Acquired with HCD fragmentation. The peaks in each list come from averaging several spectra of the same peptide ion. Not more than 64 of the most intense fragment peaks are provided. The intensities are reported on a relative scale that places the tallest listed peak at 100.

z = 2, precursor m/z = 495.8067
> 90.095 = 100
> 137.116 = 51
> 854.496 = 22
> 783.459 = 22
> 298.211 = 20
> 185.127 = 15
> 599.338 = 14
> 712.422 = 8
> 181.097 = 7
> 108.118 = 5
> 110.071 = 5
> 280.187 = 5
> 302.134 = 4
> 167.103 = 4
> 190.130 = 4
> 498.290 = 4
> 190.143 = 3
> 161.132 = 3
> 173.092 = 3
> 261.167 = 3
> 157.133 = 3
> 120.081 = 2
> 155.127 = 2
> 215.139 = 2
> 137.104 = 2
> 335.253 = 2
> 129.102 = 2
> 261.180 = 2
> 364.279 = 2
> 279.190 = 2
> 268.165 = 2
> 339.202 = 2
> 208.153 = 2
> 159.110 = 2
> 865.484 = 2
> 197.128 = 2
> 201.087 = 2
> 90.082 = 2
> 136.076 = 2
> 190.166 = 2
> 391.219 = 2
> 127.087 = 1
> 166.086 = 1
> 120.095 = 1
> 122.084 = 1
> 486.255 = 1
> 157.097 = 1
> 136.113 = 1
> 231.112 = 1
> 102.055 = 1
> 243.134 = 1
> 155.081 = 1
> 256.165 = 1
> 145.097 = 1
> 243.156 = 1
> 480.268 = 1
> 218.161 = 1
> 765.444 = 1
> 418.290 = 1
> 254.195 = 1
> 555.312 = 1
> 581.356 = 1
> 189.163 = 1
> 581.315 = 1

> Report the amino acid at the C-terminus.
The residue is arginine (R).

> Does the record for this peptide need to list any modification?
Yes, the peptide is modified: a heavy SILAC label on K1 and a heavy SILAC label on R9.

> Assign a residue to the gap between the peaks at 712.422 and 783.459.
The distance between the peaks is 71.037, which fits the residue mass of alanine (A), 71.037.

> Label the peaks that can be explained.
185.127 [y1 +R[Label:13C(6)15N(4)]], 298.211 [y2 +I], 498.290 [y4 +AE], 599.338 [y5 +T], 712.422 [y6 +I], 783.459 [y7 +A], 854.496 [y8 +A], 208.153 [b2 +K[Label:13C(6)15N(2)]A], 279.190 [b3 +A], 765.444 [y7-H2O], 190.143 [b2-H2O], 261.180 [b3-H2O], 256.165 [AAI internal], 302.134 [TAE internal], 102.055 [Imm-E]

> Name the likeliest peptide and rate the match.
1. K[Label:13C(6)15N(2)]AAITAEIR[Label:13C(6)15N(4)]	99%